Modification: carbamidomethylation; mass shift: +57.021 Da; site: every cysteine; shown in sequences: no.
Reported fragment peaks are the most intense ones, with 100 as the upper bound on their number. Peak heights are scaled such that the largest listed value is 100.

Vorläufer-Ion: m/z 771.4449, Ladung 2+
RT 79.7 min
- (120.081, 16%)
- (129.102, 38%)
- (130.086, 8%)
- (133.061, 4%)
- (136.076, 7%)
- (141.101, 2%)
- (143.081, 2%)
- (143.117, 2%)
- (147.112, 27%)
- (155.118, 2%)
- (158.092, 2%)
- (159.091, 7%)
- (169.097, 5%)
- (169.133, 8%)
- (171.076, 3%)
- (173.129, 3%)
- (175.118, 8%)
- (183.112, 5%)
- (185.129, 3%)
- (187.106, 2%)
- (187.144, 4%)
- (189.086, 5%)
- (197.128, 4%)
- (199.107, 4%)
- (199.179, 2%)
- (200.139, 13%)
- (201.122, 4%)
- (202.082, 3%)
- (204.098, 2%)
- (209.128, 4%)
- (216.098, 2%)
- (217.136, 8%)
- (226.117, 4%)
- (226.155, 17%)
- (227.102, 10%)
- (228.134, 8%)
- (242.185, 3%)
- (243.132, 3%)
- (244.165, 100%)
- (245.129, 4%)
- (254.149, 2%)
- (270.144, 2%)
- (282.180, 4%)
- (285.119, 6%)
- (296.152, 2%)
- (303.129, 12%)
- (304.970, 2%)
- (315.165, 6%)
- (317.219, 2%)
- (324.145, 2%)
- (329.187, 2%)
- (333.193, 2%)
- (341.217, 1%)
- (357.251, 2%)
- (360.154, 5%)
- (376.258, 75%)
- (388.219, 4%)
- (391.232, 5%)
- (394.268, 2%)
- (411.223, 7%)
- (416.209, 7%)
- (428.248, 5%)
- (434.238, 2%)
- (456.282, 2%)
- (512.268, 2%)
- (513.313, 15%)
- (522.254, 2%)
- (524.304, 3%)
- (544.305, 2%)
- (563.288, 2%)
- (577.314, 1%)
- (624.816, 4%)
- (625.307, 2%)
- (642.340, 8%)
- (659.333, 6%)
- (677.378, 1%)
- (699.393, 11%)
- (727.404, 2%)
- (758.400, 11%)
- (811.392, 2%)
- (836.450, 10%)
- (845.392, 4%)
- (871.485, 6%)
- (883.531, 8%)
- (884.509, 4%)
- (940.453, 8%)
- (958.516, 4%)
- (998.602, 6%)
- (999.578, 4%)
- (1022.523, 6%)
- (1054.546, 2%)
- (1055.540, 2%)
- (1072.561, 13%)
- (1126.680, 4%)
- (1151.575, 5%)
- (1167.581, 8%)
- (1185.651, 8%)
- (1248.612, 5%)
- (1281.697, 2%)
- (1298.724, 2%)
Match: STNLKDVLSNLIPK (99%)
Molecular formula: C68H120N18O22; Calculated mass: 1540.8825 Da; Mass error: -4.7 ppm; Share of listed intensity explained: 44%; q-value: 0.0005; From protein: Citrate synthase, mitochondrial (Cs, Q9CZU6); Residues: 30-43; Organism: Mus musculus; Neutral mass: 1540.875 Da
Fragment matches:
  147.112 y1
  244.165 y2
  357.251 y3
  1126.680 y10
  189.086 b2
  303.129 b3
  416.209 b4
  544.305 b5
  659.333 b6
  758.400 b7
  871.485 b8
  958.516 b9
  1072.561 b10
  1185.651 b11
  1298.724 b12
  129.102 y1-H2O
  130.086 y1-NH3
  226.155 y2-H2O
  171.076 b2-H2O
  285.119 b3-H2O
  1054.546 b10-H2O
  1055.540 b10-NH3
  1281.697 b12-NH3
  388.219 a4
  315.165 internal LSN
  341.217 internal NLI
  428.248 internal LSNL
  456.282 internal LKDV

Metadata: Sample from Mus musculus. The sample: material: male germ cells; fraction: fraction 5. The proteins underwent trypsin digestion. Instrument used: Q Exactive HF. Fragmentation used: HCD.